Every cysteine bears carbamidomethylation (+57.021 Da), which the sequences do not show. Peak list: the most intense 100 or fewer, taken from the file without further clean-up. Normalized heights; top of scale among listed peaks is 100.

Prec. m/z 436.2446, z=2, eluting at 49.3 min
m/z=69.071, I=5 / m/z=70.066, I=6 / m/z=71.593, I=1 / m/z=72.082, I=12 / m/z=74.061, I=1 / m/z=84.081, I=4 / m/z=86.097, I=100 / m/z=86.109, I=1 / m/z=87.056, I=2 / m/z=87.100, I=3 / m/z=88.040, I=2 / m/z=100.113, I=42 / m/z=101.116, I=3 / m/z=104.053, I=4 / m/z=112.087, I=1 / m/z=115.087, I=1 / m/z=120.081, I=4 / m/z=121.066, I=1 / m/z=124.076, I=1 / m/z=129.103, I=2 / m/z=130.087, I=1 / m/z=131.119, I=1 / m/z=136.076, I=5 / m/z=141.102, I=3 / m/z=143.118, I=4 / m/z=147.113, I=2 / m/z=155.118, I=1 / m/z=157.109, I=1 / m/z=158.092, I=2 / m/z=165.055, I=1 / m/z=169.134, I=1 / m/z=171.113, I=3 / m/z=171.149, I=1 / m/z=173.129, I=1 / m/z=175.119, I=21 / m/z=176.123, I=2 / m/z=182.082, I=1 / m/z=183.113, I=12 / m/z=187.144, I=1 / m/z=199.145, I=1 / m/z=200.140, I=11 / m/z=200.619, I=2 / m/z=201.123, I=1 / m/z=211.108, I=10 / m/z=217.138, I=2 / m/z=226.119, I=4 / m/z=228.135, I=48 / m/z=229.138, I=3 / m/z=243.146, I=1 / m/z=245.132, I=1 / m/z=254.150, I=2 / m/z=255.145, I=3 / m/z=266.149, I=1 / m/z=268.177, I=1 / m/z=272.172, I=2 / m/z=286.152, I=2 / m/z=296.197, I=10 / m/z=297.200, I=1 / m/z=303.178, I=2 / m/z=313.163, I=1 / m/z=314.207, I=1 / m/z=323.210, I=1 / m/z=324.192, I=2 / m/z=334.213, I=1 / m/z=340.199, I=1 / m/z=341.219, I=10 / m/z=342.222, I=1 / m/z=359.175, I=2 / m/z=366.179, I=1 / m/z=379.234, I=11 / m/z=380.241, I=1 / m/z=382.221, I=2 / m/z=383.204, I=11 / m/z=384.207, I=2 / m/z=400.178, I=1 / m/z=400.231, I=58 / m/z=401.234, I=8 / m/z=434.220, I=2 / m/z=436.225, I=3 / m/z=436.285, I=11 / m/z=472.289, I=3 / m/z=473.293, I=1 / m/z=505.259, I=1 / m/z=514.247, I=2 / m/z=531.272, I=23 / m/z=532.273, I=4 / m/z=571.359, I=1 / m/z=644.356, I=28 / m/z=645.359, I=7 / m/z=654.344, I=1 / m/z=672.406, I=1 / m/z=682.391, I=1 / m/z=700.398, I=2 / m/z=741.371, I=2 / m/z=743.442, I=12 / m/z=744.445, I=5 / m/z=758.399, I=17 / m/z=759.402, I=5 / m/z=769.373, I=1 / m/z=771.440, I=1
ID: INLMPQR
Probability correct: 99%
Calculated mass: 870.4746 Da | Error: +0.1 ppm | Matched intensity: 66% | Backbone bonds with an ion: 6 of 6 | Protein: YARHG domain-containing protein (PBR_0857, D8E0N2) | Species: Segatella baroniae
Labelled peaks: immonium P at 70.07, immonium L/I at 86.10, immonium N at 87.06, immonium L/I iso1 at 87.10, immonium M at 104.05, immonium R-NH3 at 112.09, y1-H2O+ at 157.11, y1-NH3+ at 158.09, y1+ at 175.12, y1+ iso1 at 176.12, a2+ at 200.14, b2-NH3+ at 211.11, int LM-CO at 217.14, int PQ at 226.12, b2+ at 228.14, b2+ iso1 at 229.14, int LM at 245.13, y2-NH3+ at 286.15, y2+ at 303.18, b3-H2O+ at 323.21, b3-NH3+ at 324.19, b3+ at 341.22, b3+ iso1 at 342.22, int NLM at 359.18, y3-H2O+ at 382.22, y3-NH3+ at 383.20, y3-NH3+ iso1 at 384.21, y3+ at 400.23, y3+ iso1 at 401.23, y4-NH3+ at 514.25, y4+ at 531.27, y4+ iso1 at 532.27, y5+ at 644.36, y5+ iso1 at 645.36, y6-NH3+ at 741.37, y6+ at 758.40, y6+ iso1 at 759.40

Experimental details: Taxon: Segatella baroniae B14. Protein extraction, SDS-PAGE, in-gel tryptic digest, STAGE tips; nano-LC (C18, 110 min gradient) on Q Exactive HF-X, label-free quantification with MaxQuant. Conditions of this sample: strain: B14; material: cells; medium: M2-B. The digestion used trypsin. Fragmentation used: HCD.